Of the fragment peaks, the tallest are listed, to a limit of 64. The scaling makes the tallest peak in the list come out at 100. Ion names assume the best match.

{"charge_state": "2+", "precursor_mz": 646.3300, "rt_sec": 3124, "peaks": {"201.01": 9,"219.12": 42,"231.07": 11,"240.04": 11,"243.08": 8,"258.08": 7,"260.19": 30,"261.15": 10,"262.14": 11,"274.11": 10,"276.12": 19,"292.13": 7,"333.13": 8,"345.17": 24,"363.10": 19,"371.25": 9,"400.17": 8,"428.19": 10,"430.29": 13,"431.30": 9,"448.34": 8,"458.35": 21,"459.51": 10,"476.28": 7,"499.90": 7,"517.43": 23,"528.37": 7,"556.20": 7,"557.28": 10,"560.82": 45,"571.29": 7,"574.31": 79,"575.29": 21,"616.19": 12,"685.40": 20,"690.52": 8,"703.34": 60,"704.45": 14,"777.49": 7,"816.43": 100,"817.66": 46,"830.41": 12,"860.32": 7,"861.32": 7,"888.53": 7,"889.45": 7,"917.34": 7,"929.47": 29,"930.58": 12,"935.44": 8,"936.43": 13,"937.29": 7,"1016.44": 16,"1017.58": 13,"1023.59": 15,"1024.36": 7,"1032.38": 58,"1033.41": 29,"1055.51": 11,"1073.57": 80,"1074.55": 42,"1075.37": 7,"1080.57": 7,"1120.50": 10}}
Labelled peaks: 816.43 y8, 1073.57 y11, 574.31 y6, 703.34 y7, 1074.55 y11+i, 219.12 b2, 929.47 y9, 345.17 b4-H2O, 575.29 y6+i, 458.35 b5-H2O, 363.10 b4, 276.12 b3, 1016.44 y10, 704.45 y7+i, 1017.58 y10+i, 930.58 y9+i, 262.14 y2, 1055.51 y11-H2O, 557.28 y6-NH3, 201.01 b2-H2O, 333.13 y3, 448.34 a5, 499.90 y10-H2O²⁺, 476.28 b5, 556.20 y6-H2O, 571.29 b6-H2O, 528.37 y11-H2O²⁺, 258.08 b3-H2O
Proposed peptide: AFGSILEGPSADK - near certain
PTMs: none
Monoisotopic mass: 1290.6456 Da
Error: -0.1 ppm
Share of listed intensity explained: 57%
Bond coverage: 8 of 12
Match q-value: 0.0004
Species: Arabidopsis thaliana
Measured neutral mass: 1290.645 Da

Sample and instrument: Organism: Arabidopsis thaliana. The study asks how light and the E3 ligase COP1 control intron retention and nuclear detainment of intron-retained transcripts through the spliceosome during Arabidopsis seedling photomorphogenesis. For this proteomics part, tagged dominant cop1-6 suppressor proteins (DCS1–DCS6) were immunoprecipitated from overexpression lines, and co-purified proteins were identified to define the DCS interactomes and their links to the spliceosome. The peptides result from digestion with trypsin. For these measurements the instrument was Orbitrap Fusion and fragmentation was done by HCD. Fragment masses are of low resolution, good to about 0.5 m/z.